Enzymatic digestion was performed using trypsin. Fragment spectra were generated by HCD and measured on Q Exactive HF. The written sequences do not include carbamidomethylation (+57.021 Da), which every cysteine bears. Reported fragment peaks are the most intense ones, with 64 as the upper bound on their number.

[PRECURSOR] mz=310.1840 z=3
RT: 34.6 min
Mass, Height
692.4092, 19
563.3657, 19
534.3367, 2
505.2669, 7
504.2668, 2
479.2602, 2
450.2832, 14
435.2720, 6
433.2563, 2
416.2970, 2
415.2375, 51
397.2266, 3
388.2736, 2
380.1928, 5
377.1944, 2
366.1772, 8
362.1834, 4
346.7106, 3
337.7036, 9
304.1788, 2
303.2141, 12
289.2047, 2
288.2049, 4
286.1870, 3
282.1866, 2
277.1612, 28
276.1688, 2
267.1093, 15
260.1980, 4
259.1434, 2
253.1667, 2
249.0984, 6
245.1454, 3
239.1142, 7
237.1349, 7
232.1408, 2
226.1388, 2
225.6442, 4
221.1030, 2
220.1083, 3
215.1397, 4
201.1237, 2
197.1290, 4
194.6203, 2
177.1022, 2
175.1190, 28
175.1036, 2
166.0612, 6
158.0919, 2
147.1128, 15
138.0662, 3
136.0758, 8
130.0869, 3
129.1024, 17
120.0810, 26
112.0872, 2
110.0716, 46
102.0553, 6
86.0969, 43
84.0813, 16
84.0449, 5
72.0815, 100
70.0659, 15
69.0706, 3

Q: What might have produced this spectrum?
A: VHEIFKR [0.99]

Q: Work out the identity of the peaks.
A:
72.0815 → immonium V
84.0449 → immonium E-H2O
84.0813 → immonium K-NH3
86.0969 → immonium L/I
102.0553 → immonium E
110.0716 → immonium H
112.0872 → immonium R-NH3
120.0810 → immonium F
158.0919 → y(1)-NH3
175.1190 → y(1)
225.6442 → y(3)^2
237.1349 → b(2)
239.1142 → int. HE-CO
249.0984 → int. HE-H2O
267.1093 → int. HE
276.1688 → int. FK
277.1612 → y(6)^3
282.1866 → y(4)^2
286.1870 → y(2)-NH3
303.2141 → y(2)
304.1788 → prec-H2O^3
337.7036 → y(5)-H2O^2
346.7106 → y(5)^2
362.1834 → int. HEI-H2O
366.1772 → b(3)
380.1928 → int. HEI
415.2375 → y(6)^2
433.2563 → y(3)-NH3
450.2832 → y(3)
479.2602 → b(4)
563.3657 → y(4)
692.4092 → y(5)